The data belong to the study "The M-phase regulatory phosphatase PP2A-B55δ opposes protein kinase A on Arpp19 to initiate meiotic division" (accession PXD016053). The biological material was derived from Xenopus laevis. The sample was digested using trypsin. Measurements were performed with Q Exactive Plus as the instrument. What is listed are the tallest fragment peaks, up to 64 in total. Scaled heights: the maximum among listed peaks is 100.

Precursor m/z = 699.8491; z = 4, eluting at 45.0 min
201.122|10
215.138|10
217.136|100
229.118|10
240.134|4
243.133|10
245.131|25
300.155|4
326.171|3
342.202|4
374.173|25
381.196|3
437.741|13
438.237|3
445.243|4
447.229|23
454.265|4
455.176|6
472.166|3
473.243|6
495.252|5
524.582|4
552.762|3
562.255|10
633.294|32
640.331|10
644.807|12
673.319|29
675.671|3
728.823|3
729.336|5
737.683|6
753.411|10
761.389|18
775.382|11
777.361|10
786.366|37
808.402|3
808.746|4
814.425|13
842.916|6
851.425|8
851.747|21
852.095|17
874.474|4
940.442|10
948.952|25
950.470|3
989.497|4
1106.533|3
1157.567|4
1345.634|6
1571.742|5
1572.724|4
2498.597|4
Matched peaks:
internal EV-CO 201.122
internal IE-CO 215.138
a2 217.136
internal EV 229.118
internal IE 243.133
b2 245.131
internal LGE 300.155
internal PDL 326.171
internal IEV 342.202
b3 374.173
y7++ 381.196
y8++ 437.741
a4 445.243
y4 447.229
internal KPDL 454.265
b4 473.243
y9++ 495.252
y15+++ 524.582
y10++ 552.762
y5 562.255
y6 633.294
y12++ 644.807
y13++ 673.319
y19+++ 675.671
y14-NH3++ 729.336
y21+++ 737.683
y7 761.389
y22+++ 775.382
y15-H2O++ 777.361
y15++ 786.366
y23+++ 808.402
y16++ 842.916
y24+++ 851.425
y8 874.474
y18-NH3++ 940.442
y18++ 948.952
y9 989.497
y13 1345.634
y15 1571.742
Hits: {"MIEVLGEKPDLPEGPSDDLKADASNR": 0.50, "MIEVLGEKPDLPEGPSDDIKADASNR": 0.50}
Leucine and isoleucine cannot be told apart here.